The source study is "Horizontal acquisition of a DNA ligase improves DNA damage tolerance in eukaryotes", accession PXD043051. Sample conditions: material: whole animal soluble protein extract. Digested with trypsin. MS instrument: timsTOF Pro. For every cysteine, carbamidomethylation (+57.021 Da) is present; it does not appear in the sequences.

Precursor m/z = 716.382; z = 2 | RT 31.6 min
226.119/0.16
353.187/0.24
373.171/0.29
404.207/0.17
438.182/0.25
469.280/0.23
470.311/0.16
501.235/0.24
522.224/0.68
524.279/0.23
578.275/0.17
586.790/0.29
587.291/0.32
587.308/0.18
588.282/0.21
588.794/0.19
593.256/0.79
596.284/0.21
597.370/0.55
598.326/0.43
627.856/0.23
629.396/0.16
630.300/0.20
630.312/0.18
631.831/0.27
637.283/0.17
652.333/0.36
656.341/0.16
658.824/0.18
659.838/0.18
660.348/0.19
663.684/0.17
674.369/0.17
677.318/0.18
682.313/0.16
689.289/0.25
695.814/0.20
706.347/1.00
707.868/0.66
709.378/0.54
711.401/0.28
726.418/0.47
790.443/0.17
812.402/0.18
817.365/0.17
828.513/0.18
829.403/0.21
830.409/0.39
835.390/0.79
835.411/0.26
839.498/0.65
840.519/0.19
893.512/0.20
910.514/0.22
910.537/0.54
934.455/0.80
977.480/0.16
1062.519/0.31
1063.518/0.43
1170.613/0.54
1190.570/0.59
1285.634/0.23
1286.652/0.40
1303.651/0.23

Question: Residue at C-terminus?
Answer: The residue is lysine (K).

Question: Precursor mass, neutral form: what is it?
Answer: The value is 1430.749 Da, the product of (m/z − 1.00728) and 2.

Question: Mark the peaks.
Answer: 706.347: y6 | 934.455: y8 | 835.390: y7 | 593.256: y5 | 522.224: y4 | 707.868: parent-NH3^2 | 839.498: b7 | 1190.570: y10 | 597.370: b5 | 1170.613: b10 | 709.378: b6-NH3 | 910.537: b8 | 726.418: b6 | 1286.652: y11-NH3 | 652.333: y11^2 | 587.291: y10-H2O^2 13C | 1062.519: y9 | 586.790: y10-H2O^2 | 373.171: y3-H2O | 1285.634: b11 | 469.280: int(LQQV) | 1303.651: y11 | 893.512: b8-NH3 | 817.365: y7-H2O

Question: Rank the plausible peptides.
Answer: KLQQVELAMEDK
Assignment confidence: 0.99
Could also be: none in contention

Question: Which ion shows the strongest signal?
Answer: Ion y6 is the peak at m/z 706.347: the last 6 residues (LAMEDK), charge 1+.

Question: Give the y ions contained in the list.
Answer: y4, y5, y6, y7, y8, y9, y10 and y11.